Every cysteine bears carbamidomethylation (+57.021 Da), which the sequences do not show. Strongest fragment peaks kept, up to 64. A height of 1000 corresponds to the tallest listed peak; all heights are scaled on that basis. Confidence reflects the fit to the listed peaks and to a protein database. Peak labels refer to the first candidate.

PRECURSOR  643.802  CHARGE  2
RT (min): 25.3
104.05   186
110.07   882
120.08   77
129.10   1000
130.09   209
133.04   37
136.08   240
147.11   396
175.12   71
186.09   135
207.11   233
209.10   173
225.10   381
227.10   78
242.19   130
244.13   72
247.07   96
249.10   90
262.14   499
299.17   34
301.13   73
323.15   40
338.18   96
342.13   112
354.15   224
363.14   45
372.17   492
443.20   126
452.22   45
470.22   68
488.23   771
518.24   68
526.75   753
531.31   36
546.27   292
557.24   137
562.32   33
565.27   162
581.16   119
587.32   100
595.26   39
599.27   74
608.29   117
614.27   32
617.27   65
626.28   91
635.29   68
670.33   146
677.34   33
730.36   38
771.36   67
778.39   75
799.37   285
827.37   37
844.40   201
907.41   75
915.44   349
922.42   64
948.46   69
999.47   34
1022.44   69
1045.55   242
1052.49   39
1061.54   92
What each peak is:
147.11 y1 +K
262.14 y2 +D
488.23 y4 +PE
617.27 y5 +E
730.36 y6 +L
844.40 y7 +N
915.44 y8 +A
1052.49 y9 +H
526.75 y9^2+
608.29 y10^2+ +Y
372.17 b3 +AYH
443.20 b4 +A
557.24 b5 +N
670.33 b6 +L
799.37 b7 +E
129.10 y1-18
130.09 y1-17
244.13 y2-18
470.22 y4-18
599.27 y5-18
827.37 y7-17
518.24 y9-17^2+
354.15 b3-18
207.11 a2
635.29 prec-17^2+
186.09 int(AN)
209.10 int(HA)
227.10 int(EP)
299.17 int(ANL)
301.13 int(YH)
323.15 int(HAN)
342.13 int(PED)
110.07 imm(H)
136.08 imm(Y)
Sequence: AYHANLEPEDK - 0.99
Modified residues: none | Calculated monoisotopic mass: 1285.5939 Da | Share of listed intensity explained: 73% | Bond coverage: 9 of 10 | Observed mass: 1285.589 Da

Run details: Taxon: Homo sapiens. Sample conditions: strain: K562; treatment: none (nuclear proteome); extract: nuclear extract, FASP digest; method: label-free, SAX fractionation; fraction: SAX pH 8. Fragmented using HCD.